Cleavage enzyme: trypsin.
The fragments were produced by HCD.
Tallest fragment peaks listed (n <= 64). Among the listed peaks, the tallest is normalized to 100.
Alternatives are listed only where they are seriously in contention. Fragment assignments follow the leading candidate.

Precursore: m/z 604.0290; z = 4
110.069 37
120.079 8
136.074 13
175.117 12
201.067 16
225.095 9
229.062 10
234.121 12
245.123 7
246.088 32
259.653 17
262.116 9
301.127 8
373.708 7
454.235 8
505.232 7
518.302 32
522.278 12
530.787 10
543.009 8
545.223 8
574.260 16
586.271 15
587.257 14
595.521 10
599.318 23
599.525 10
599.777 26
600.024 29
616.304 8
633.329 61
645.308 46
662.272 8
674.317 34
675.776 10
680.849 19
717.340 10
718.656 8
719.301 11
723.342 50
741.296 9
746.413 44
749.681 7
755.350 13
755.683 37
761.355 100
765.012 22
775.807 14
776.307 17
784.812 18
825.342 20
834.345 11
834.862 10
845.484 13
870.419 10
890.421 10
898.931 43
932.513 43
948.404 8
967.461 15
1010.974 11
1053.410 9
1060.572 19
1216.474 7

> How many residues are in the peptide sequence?
Peptide length = 20 residues.

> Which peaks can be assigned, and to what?
y4+ 518.30 | y4++ 259.65 | y5+ 633.33 | y6+ 746.41 | y6++ 373.71 | y7+ 845.48 | y8+ 932.51 | y9+ 1060.57 | y9++ 530.79 | y10++ 599.32 | y11++ 680.85 | y11+++ 454.24 | y14++ 870.42 | y15++ 898.93 | y16++ 967.46 | y16+++ 645.31 | y17++ 1010.97 | y17+++ 674.32 | y18+++ 723.34 | y19+++ 761.36 | b2+ 246.09 | b9+ 1053.41 | b10+ 1216.47 | b12++ 741.30 | b13++ 784.81 | b14++ 834.35 | b16++ 948.40 | y5-NH3+ 616.30 | y9-NH3++ 522.28 | y15-NH3++ 890.42 | b2-NH3+ 229.06 | b13-H2O++ 775.81 | b13-NH3++ 776.31 | b14-H2O++ 825.34 | prec-H2O++++ 599.53 | prec-NH3++++ 599.78 | internal-SH 225.10 | internal-NF-CO 234.12 | internal-NF 262.12 | internal-YH 301.13 | Imm-H 110.07 | Imm-F 120.08 | Imm-Y 136.07 | prec-NH3++++ 13C 600.02

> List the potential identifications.
MNFSHGSYEYHQSVIDNTRK
Certainty: near certain

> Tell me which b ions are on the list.
b2, b9, b10, b12, b13, b14 and b16.

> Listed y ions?
y4, y5, y6, y7, y8, y9, y10, y11, y14, y15, y16, y17, y18 and y19.